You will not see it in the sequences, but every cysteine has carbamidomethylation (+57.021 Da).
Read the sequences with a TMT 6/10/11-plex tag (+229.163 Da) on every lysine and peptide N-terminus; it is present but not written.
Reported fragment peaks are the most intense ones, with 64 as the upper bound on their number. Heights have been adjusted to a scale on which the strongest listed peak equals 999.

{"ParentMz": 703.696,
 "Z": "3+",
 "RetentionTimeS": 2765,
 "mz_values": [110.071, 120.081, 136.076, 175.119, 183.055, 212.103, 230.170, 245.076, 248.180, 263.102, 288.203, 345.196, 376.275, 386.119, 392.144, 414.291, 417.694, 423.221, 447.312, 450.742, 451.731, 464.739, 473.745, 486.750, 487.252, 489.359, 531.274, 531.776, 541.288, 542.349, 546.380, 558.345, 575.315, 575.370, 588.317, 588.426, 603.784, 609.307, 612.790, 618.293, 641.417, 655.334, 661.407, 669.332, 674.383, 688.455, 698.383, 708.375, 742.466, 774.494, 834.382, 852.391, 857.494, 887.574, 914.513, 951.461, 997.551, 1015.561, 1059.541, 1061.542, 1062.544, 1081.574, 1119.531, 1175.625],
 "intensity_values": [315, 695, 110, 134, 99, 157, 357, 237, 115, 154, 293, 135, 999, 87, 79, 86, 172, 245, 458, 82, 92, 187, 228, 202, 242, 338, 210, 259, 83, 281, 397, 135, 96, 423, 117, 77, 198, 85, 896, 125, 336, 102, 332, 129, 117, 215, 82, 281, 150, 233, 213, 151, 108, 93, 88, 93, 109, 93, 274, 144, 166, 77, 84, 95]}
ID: DSDAFSVVGGGDVVSAIER - probable
Matched intensity: 19% | Backbone bonds with an ion: 8 of 18 | Protein: Phosphoglycerate kinase (pgk, A0A6P1ZLI5) | Position in protein: 336-354 | Measured neutral mass: 2108.066 Da | Residues the ladder does not order: S2-A4, F5-S6, G9-V13, S15-E18
Annotated peaks: 175.12 y1 | 575.32 y5 | 674.38 y6 | 1059.54 y11 | 345.20 b1 | 618.29 b4 | 852.39 b6 | 951.46 b7 | 464.74 y9-NH3 2+ | 834.38 b6-H2O | 120.08 imm. F | 230.17 cleaved tag

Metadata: The sample originates from Oceanidesulfovibrio marinus. Experimental condition: run type: fraction series; strain: CS1; material: cells. Proteins were cut into peptides with trypsin. The instrument was Q Exactive Plus, and the fragmentation method was HCD.